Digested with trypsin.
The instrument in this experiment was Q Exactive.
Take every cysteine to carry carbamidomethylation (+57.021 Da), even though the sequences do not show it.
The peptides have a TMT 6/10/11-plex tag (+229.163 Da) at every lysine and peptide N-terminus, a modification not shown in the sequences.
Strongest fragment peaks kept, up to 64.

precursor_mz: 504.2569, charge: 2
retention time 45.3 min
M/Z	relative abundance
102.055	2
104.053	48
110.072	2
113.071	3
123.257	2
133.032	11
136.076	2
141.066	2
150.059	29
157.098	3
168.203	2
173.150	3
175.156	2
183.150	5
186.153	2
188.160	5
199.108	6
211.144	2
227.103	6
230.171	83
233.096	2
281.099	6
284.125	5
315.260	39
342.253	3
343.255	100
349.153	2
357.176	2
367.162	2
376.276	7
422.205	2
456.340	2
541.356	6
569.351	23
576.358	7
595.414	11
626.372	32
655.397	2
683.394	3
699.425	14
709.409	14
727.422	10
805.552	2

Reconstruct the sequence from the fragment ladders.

Precursor m/z 504.2569, charge 2+, neutral mass 1006.499 Da.

With a proton (1.007) as the starting point, the b ladder from the N-terminus reads:
b1 343.255: +342.248 = L/I with the terminal +229.16
b3 569.351: +226.096 = tentatively E + P, order unknown
b4 626.372: +57.021 = G
b5 727.422: +101.050 = T
Last b ion to whole peptide (MH+, less water): 262.07 = tentatively D + M(+15.99), or M + M, order unknown

Reading, N- to C-terminus: L[226.096 Da]GT[262.07 Da] (unresolved stretches are given as masses). L = Leu or Ile.

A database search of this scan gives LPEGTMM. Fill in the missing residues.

PE weighs 226.095, for the gap of 226.096.
MM weighs 262.081, for the gap of 262.07.
Calculated mass 1006.503 Da; observed 1006.499 Da.

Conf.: 95%
Labelled peaks:
- Imm-E, 102.055
- Imm-M, 104.053
- y1, 150.059
- internal PE-CO, 199.108
- internal PE, 227.103
- tag ion, 230.171
- internal TM, 233.096
- y2, 281.099
- internal PEG, 284.125
- a1, 315.260
- b1, 343.255
- a3, 541.356
- b3, 569.351
- b4, 626.372
- a5, 699.425
- b5-H2O, 709.409
- b5, 727.422